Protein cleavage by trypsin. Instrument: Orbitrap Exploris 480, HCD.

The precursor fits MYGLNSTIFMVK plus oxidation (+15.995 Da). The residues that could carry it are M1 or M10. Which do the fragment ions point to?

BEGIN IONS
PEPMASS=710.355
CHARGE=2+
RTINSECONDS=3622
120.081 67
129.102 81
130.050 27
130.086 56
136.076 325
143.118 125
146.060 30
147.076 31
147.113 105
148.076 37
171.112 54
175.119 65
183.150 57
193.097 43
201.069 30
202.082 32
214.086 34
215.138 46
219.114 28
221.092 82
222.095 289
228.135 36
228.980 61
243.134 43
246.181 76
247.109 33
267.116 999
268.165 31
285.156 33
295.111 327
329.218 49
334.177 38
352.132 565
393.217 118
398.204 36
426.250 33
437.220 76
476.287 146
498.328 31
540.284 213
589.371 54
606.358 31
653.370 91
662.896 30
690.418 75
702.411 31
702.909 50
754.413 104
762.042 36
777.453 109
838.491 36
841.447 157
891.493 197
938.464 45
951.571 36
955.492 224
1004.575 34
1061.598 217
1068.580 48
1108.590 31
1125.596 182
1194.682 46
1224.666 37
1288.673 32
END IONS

The modification is assigned to M10: MYGLNSTIFM(ox)VK. M10 accounts for b(2) at 295.111, b(3) at 352.132 and y(8) at 955.492, which M1 cannot do.

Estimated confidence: 0.99
Peak assignments: 147.113 y(1) +K; 246.181 y(2) +V; 393.217 y(3) +M(ox); 540.284 y(4) +F; 653.370 y(5) +I; 754.413 y(6) +T; 841.447 y(7) +S; 955.492 y(8) +N; 1068.580 y(9) +L; 1125.596 y(10) +G; 295.111 b(2) +MY; 352.132 b(3) +G; 129.102 y(1)-H2O; 130.086 y(1)-NH3; 329.218 y(3)-CH4SO; 476.287 y(4)-CH4SO; 589.371 y(5)-CH4SO; 690.418 y(6)-CH4SO; 777.453 y(7)-CH4SO; 891.493 y(8)-CH4SO; 938.464 y(8)-NH3; 1004.575 y(9)-CH4SO; 1061.598 y(10)-CH4SO; 1224.666 y(11)-CH4SO; 267.116 a(2); 143.118 internal-GL-CO; 171.112 internal-GL; 193.097 internal-YG-CO; 202.082 internal-NS; 215.138 internal-TI; 219.114 internal-M(ox)V-CO; 221.092 internal-YG; 228.135 internal-LN; 247.109 internal-M(ox)V; 285.156 internal-GLN; 334.177 internal-YGL; 120.081 imm(F); 136.076 imm(Y)